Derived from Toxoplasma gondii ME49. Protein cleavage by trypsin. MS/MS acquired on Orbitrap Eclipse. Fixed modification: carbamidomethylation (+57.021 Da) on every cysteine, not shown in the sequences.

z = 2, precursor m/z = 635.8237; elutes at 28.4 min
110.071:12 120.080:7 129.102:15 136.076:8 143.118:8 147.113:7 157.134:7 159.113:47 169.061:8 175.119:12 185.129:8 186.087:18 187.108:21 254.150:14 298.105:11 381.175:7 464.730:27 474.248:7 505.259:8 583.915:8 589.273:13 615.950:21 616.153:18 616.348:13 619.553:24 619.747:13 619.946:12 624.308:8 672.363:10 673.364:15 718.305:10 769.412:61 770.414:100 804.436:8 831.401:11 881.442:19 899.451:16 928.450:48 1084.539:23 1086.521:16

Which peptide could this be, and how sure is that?
LASAPLEDGNAGR, probability 0.99

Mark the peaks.
mz,ion
157.134,a2
175.119,y1
185.129,b2
254.150,b3-H2O
464.730,y9 2+
474.248,y5
589.273,y6
718.305,y7
831.401,y8
928.450,y9
1086.521,y11

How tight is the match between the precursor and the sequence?
Calculated m/z: 635.8229; error: +1.2 ppm.

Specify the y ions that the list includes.
y1, y5, y6, y7, y8, y9 and y11.

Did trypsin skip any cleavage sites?
None were missed.

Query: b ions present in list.
b2.